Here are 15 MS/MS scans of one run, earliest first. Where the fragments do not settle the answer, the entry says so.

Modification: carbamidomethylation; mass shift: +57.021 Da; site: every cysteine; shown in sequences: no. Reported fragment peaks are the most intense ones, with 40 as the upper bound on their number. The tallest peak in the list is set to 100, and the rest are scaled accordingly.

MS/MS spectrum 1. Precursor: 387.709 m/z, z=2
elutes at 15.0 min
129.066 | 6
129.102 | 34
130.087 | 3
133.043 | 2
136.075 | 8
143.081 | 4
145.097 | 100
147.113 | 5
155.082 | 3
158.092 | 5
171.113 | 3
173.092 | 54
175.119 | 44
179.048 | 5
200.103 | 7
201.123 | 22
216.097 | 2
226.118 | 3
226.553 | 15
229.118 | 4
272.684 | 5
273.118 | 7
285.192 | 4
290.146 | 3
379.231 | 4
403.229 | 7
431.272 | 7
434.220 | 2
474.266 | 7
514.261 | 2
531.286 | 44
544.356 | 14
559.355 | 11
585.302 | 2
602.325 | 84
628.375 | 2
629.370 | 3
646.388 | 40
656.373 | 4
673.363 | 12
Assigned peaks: 175.119 y1 +R | 290.146 y2 +D | 403.229 y3 +I | 474.266 y4 +A | 531.286 y5 +G | 602.325 y6 +A | 673.363 y7 +A | 173.092 b2 +TA | 158.092 y1-NH3 | 273.118 y2-NH3 | 514.261 y5-NH3 | 585.302 y6-NH3 | 155.082 b2-H2O | 226.118 b3-H2O | 145.097 a2 | 129.066 int AG | 143.081 int AA | 200.103 int AAG | 201.123 int ID-CO | 229.118 int ID
Proposed peptides:
1) TAAGAIDR | 99%

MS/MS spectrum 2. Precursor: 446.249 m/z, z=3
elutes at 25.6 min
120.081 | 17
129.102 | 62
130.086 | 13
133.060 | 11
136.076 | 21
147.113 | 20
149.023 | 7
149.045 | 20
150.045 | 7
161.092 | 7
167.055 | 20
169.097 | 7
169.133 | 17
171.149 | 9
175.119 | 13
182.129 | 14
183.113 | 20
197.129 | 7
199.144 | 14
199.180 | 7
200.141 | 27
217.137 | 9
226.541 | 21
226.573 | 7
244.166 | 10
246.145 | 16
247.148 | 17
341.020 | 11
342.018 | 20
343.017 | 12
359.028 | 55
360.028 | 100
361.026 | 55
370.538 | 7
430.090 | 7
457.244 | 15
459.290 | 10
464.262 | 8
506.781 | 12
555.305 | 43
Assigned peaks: 175.119 y1 +R | 457.244 y7++ | 506.781 y8++ +V | 555.305 y9++ +P | 370.538 y9+++ | 200.141 a2
Proposed peptides:
1) QVPVEVQEPRR | 80%

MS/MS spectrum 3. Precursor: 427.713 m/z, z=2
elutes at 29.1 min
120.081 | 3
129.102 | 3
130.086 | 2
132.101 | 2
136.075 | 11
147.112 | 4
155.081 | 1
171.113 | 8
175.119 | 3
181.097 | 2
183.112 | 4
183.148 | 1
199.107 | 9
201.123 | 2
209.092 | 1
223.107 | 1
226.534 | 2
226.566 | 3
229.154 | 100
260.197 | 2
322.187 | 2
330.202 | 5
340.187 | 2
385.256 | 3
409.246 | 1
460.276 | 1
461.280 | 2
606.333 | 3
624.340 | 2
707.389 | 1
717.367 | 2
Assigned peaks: 175.119 y1 +R | 322.187 y2 +F | 606.333 y5 +GNI | 707.389 y6 +T | 120.081 imm. F
Proposed peptides:
1) M(ox)TGNIFR | 80%

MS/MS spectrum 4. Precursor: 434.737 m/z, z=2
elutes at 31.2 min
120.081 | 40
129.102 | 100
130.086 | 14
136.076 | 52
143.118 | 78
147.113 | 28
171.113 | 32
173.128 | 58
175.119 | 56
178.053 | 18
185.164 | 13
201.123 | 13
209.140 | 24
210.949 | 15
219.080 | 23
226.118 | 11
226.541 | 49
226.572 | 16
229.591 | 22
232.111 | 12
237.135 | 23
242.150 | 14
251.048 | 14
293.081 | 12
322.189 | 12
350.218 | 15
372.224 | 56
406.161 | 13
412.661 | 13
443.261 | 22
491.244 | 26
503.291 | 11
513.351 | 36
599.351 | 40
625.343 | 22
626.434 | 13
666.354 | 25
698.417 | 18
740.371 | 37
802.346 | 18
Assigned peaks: 175.119 y1 +R | 625.343 y5 | 740.371 y6 +D | 226.118 b2-H2O | 120.081 imm. F
Proposed peptides:
1) KDFFVGR | 75%

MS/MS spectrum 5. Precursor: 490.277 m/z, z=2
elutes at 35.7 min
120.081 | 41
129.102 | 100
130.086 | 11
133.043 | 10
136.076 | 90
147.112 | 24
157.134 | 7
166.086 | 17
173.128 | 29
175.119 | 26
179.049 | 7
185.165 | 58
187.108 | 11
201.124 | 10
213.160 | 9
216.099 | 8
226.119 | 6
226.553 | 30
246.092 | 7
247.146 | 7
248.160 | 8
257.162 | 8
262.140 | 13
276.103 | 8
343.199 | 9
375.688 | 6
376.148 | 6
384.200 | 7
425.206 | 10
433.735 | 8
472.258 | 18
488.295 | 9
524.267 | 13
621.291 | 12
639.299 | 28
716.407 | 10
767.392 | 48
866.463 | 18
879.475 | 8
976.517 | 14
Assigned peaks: 147.112 y1 +K | 262.140 y2 +D | 425.206 y3 +Y | 524.267 y4 +V | 639.299 y5 +D | 767.392 y6 +K | 384.200 y6++ | 866.463 y7 +V | 433.735 y7++ | 213.160 b2 +IV | 129.102 y1-H2O | 130.086 y1-NH3 | 621.291 y5-H2O | 375.688 y6-NH3++ | 185.165 a2 | 343.199 int VKD | 136.076 imm. Y
Proposed peptides:
1) IVKDVYDK | 99%

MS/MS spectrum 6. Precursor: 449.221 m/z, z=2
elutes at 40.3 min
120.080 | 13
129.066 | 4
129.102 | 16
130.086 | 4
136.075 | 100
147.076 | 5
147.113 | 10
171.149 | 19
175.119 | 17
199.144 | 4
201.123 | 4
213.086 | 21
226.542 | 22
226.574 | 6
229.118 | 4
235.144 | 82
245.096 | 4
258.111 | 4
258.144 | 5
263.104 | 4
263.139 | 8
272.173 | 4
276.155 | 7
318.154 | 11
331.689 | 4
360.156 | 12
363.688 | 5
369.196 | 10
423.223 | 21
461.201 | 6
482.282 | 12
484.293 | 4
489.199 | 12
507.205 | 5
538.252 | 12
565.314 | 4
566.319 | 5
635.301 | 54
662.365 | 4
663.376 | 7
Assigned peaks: 147.113 y1 +K | 276.155 y2 +E | 423.223 y3 +F | 538.252 y4 +D | 635.301 y5 +P | 318.154 y5++ | 263.139 b2 +YV | 129.102 y1-H2O | 130.086 y1-NH3 | 258.144 y2-H2O | 235.144 a2 | 213.086 int PD | 263.104 int DF | 360.156 int PDF | 489.199 int PDFE | 120.080 imm. F | 136.075 imm. Y
Proposed peptides:
1) YVPDFEK | 99%

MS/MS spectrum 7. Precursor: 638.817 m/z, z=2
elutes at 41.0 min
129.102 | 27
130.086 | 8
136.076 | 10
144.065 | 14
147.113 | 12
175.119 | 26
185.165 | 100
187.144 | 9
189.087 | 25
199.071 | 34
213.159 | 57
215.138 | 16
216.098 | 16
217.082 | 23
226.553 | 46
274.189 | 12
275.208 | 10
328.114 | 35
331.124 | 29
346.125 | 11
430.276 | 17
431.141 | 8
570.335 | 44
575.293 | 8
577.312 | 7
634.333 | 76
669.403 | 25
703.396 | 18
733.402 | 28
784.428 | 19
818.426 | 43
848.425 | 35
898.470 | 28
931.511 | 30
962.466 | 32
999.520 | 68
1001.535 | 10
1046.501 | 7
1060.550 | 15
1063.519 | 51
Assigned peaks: 147.113 y1 +K | 275.208 y2 +K | 703.396 y6 | 818.426 y7 +D | 931.511 y8 +L | 1060.550 y9 +E | 217.082 b2 +DT | 346.125 b3 +E | 129.102 y1-H2O | 130.086 y1-NH3 | 199.071 b2-H2O | 328.114 b3-H2O | 189.087 a2 | 431.141 int DAED
Proposed peptides:
1) DTELDAEDLKK | 99%

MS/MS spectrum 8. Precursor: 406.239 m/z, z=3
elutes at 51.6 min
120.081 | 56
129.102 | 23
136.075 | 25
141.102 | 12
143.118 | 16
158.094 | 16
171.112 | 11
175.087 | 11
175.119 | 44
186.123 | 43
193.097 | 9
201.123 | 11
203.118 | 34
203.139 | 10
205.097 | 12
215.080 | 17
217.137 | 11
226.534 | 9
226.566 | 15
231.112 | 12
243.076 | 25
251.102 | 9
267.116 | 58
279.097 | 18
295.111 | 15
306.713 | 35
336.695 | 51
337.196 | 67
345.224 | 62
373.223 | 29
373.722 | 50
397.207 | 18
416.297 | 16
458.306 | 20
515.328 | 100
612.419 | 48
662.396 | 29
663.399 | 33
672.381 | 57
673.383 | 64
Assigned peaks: 175.119 y1 +R | 416.297 y3 +IK | 612.419 y5 +PV | 306.713 y5++ | 158.094 y1-NH3 | 186.123 a2 | 136.075 imm. Y
Proposed peptides:
1) NVYDIPVIKR | 45%

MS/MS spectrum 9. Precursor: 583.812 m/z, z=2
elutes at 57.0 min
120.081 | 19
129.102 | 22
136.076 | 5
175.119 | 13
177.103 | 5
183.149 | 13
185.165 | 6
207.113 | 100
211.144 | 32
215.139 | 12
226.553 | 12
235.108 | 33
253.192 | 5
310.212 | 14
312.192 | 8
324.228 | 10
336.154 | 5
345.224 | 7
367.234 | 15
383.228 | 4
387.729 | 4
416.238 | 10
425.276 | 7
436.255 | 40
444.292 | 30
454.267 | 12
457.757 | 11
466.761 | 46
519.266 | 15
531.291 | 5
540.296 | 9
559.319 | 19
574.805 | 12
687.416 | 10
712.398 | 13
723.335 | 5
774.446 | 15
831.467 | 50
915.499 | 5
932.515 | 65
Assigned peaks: 175.119 y1 +R | 345.224 y3 +GL | 444.292 y4 +V | 559.319 y5 +D | 687.416 y6 +K | 774.446 y7 +S | 387.729 y7++ | 831.467 y8 +G | 416.238 y8++ | 932.515 y9 +T | 466.761 y9++ | 540.296 y10++ +F | 235.108 b2 +SF | 336.154 b3 +T | 723.335 b7 | 457.757 y9-H2O++ | 531.291 y10-H2O++ | 207.113 a2 | 574.805 parent-H2O++ | 120.081 imm. F
Proposed peptides:
1) SFTGSKDVGLR | 99%

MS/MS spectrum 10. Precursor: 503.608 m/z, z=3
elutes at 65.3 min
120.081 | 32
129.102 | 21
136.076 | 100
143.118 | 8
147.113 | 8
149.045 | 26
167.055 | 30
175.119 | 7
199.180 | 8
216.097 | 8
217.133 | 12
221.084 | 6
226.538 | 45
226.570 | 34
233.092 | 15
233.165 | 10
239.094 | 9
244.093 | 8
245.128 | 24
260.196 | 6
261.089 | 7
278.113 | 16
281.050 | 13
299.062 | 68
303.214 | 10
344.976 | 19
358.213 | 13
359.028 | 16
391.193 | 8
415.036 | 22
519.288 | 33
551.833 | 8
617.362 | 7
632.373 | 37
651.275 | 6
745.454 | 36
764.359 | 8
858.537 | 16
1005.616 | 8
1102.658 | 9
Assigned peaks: 147.113 y1 +K | 303.214 y2 +R | 519.288 y4 +TD | 632.373 y5 +I | 745.454 y6 +L | 858.537 y7 +I | 1102.658 y9 +PF | 551.833 y9++ | 278.113 b2 +YN | 651.275 b5 +EPF | 764.359 b6 +I | 129.102 y1-H2O | 261.089 b2-NH3 | 216.097 int NE-CO | 217.133 int PF-CO | 244.093 int NE | 245.128 int PF | 358.213 int PFI | 120.081 imm. F | 136.076 imm. Y
Proposed peptides:
1) YNEPFILITDRK | 99%

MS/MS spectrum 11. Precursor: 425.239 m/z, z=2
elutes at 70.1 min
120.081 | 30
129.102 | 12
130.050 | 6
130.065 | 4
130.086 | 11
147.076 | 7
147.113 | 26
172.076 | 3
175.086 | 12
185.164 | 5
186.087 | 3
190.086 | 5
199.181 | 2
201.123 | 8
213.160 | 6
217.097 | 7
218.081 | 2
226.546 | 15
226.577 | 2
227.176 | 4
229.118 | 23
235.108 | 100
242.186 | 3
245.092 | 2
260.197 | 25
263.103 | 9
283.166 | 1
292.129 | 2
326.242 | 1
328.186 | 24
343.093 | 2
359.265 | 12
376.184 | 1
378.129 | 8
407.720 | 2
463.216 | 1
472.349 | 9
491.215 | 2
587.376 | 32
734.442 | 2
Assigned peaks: 147.113 y1 +K | 260.197 y2 +I | 359.265 y3 +V | 472.349 y4 +I | 587.376 y5 +D | 734.442 y6 +F | 263.103 b2 +DF | 378.129 b3 +D | 491.215 b4 +I | 129.102 y1-H2O | 130.086 y1-NH3 | 242.186 y2-H2O | 245.092 b2-H2O | 235.108 a2 | 463.216 a4 | 185.164 int IV-CO | 201.123 int DI-CO | 213.160 int IV | 229.118 int DI | 326.242 int IVI | 328.186 int DIV | 376.184 int FDI | 120.081 imm. F
Proposed peptides:
1) DFDIVIK | 99%

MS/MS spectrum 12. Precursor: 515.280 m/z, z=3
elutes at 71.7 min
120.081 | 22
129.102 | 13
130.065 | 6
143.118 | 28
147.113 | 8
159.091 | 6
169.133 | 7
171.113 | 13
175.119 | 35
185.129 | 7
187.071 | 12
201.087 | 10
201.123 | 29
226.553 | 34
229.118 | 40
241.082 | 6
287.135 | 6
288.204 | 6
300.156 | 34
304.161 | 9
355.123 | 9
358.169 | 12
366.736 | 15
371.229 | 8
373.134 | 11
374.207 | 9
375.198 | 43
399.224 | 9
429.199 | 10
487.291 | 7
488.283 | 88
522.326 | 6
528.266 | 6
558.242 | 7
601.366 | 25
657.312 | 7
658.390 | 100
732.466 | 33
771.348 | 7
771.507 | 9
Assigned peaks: 175.119 y1 +R | 304.161 y2 +E | 375.198 y3 +A | 488.283 y4 +L | 601.366 y5 +I | 658.390 y6 +G | 229.118 b2 +VE | 300.156 b3 +A | 399.224 b4 +V | 528.266 b5 +E | 657.312 b6 +E | 771.348 b7 +N | 287.135 y2-NH3 | 358.169 y3-NH3 | 201.123 a2 | 371.229 a4 | 143.118 int AV-CO | 171.113 int AV | 185.129 int LA | 201.087 int EA | 355.123 int EEN-H2O | 373.134 int EEN | 429.199 int EAVE
Proposed peptides:
1) VEAVEENLGILAER selected as M+2 | 99%

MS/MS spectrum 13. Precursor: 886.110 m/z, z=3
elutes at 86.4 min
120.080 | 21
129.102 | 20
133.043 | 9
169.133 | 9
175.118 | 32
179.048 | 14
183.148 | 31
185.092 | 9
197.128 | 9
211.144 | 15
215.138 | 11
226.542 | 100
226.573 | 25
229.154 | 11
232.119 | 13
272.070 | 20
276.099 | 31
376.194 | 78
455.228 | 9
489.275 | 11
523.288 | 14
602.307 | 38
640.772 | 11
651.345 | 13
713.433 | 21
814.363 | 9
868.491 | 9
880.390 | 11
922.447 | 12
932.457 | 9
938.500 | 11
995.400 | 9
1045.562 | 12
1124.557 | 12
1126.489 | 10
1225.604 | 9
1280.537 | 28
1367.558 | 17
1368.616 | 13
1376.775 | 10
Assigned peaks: 602.307 y5 | 880.390 y7 +YD | 1280.537 y11 | 640.772 y11++ | 1367.558 y12 +S | 455.228 b5 | 651.345 b7 +PV | 1376.775 b14 | 1045.562 b11-H2O | 523.288 b11-H2O++
Proposed peptides:
1) GPDGKPVPTLTLLSPGMDYDPMRAQ | 90%

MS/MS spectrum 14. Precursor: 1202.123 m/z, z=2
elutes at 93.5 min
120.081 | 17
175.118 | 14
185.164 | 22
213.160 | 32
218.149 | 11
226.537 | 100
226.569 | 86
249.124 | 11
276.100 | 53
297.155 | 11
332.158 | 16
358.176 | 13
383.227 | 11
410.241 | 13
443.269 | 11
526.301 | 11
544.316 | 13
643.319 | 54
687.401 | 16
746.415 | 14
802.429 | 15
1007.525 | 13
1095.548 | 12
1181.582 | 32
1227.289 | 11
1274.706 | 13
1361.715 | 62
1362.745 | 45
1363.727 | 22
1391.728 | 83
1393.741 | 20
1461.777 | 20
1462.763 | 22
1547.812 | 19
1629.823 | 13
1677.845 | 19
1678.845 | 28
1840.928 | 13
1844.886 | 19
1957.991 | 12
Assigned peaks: 218.149 y2 +AK | 687.401 y6 | 802.429 y7 +D | 1461.777 y14 | 1677.845 y16 +SE | 1840.928 y17 +Y | 1095.548 y20++ +FTT | 213.160 b2 +VI | 1957.991 b18 | 443.269 b4-H2O | 544.316 b5-H2O | 185.164 a2 | 120.081 imm. F | 1678.845 y16 iso1
Proposed peptides:
1) VIFTTYSETSTGTVIDLENIAK selected as M+1 | 90%

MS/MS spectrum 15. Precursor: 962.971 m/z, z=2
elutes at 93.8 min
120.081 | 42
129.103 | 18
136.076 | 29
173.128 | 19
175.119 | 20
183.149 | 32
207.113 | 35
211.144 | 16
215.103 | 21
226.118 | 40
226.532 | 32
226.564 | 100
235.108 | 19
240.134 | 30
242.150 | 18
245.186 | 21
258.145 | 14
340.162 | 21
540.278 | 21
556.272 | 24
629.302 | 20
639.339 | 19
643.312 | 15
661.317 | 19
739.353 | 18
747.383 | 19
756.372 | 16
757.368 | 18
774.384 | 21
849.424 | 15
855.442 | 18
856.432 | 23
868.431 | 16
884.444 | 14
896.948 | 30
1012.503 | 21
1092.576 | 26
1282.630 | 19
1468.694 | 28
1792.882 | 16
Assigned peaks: 1092.576 y9 | 215.103 b2 +VD | 747.383 y13-NH3++ | 120.081 imm. F | 136.076 imm. Y
Proposed peptides:
1) VDEAGFVDPWGVKTEIY | 50%

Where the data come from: The sample derives from Fervidobacterium pennivorans DSM 9078. Sample conditions: strain: DSM 9078; genome: CP003260. Proteins were digested with trypsin. Spectra were acquired on Orbitrap Exploris 480.